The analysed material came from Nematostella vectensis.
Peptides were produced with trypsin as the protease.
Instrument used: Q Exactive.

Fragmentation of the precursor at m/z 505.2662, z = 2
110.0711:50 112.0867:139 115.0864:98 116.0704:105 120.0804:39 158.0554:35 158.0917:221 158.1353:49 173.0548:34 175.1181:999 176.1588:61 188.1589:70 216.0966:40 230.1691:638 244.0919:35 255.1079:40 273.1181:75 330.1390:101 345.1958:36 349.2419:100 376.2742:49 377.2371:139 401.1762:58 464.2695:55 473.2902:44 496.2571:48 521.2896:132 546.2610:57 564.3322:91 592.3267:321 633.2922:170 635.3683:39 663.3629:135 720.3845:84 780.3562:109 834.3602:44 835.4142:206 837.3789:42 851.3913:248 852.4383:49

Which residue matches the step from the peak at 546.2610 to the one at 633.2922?
It works out to 87.0312, which fits serine (S) (residue mass 87.0320).

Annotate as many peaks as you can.
112.0867 = imm(R-NH3); 120.0804 = imm(F); 158.0917 = y1-NH3; 173.0548 = int. GD; 175.1181 = y1; 216.0966 = int. SGA; 230.1691 = intact tag; 244.0919 = int. AGD; 273.1181 = y2-NH3; 330.1390 = y3-NH3; 349.2419 = a1; 377.2371 = b1; 401.1762 = y4-NH3; 464.2695 = b2; 496.2571 = precursor-H2O 2+; 521.2896 = b3; 546.2610 = y6; 564.3322 = a4; 592.3267 = b4; 633.2922 = y7; 635.3683 = a5; 663.3629 = b5; 720.3845 = b6; 835.4142 = b7

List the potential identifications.
[+229.1629]-FSGAAGDR 0.99

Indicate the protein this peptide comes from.
UMOD/GP2/OIT3-like D8C domain-containing protein (NEMVEDRAFT_v1g242253, A7S1S9), residues 58 to 65.